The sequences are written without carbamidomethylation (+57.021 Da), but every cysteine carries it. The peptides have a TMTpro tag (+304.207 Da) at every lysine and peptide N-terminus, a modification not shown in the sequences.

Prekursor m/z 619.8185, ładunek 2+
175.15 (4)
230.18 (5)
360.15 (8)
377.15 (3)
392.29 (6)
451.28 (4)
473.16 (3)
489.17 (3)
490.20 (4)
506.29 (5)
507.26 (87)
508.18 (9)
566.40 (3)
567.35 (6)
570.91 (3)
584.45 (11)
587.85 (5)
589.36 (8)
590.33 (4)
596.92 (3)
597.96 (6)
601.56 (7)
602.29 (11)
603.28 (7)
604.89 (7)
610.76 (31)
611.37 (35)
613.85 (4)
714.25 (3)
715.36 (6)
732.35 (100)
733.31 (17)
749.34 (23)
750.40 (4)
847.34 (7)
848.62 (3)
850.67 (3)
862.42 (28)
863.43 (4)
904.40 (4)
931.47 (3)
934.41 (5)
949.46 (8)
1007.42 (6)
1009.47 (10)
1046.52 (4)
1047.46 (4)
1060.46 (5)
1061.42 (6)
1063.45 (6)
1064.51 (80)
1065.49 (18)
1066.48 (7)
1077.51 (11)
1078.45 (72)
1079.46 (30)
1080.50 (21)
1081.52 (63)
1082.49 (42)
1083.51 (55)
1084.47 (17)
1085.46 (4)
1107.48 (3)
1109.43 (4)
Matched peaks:
mz,ion
175.15,y1
360.15,y3-NH3
377.15,y3
392.29,b1
473.16,y4-NH3
489.17,b2-H2O
490.20,y4
507.26,b2
508.18,b2 13C
610.76,p-H2O++
714.25,y6-H2O
715.36,y6-NH3
732.35,y6
733.31,y6 13C
749.34,b4
750.40,b4 13C
847.34,y7
862.42,b5
863.43,b5 13C
931.47,b6-H2O
949.46,b6
1046.52,b7-H2O
1047.46,b7-NH3
1064.51,b7
1065.49,b7 13C
First choice: SDNQISDR, probability 99%
PTMs: only the fixed ones
Precursor error: +0.1 ppm
Explained intensity: 48%
Backbone bonds with an ion: 6 of 7
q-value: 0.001
Protein: Cytospin-A (SPECC1L, Q69YQ0)
Residues whose order the peaks leave open: N3-Q4

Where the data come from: Organism(s): Homo sapiens. Experimental condition: strain: HEK293; material: streptavidin pulldown of cell lysate; extract: biotinylated proteins (BASU proximity labelling, streptavidin enrichment); mixed conditions: ZIKV sfRNA-BoxB or control RNA motif, Zika virus or mock infection. Peptides were generated by digestion with trypsin. The spectra come from Q Exactive HF, and fragmentation was by CID. Fragment m/z values are accurate only to about 0.5.